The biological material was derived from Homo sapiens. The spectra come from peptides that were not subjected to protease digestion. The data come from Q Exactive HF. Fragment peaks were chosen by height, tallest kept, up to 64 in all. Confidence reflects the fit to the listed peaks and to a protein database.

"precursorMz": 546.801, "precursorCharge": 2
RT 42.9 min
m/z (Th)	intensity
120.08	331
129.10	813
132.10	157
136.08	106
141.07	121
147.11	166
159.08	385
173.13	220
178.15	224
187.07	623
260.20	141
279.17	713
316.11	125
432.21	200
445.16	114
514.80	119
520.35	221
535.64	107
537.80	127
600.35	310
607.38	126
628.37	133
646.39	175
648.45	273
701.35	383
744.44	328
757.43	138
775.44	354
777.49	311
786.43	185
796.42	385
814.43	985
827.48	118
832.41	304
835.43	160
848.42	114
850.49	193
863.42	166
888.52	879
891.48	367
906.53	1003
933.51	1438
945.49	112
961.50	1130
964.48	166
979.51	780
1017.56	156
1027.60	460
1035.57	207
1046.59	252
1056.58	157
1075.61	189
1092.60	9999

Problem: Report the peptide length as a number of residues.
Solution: It contains 9 residues.

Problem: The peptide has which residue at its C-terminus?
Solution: It is leucine or isoleucine (L/I).

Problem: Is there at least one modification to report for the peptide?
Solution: No modifications to list.

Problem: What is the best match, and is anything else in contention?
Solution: GEEEKKIFL, almost certain

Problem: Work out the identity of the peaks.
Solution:
y1	132.10
y2	279.17
y4	520.35
y5	648.45
y6	777.49
y7	906.53
y8	1035.57
b2	187.07
b3	316.11
b4	445.16
b6	701.35
b7	814.43
b8	961.50
y7-H2O	888.52
y8-H2O	1017.56
b7-H2O	796.42
a2	159.08
a7	786.43
a8	933.51
parent-H2O(2+)	537.80
parent	1092.60
immonium F	120.08

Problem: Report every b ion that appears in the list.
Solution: b2, b3, b4, b6, b7 and b8.

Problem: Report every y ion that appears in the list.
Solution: y1, y2, y4, y5, y6, y7 and y8.

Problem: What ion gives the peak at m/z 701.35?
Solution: m/z 701.35 is identified as b6, representing the first 6 residues (GEEEKK), charge 1+.

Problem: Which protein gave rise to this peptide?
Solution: Phosphatidylinositol 5-phosphate 4-kinase type-2 gamma (PIP4K2C, Q8TBX8), residues 255 to 263.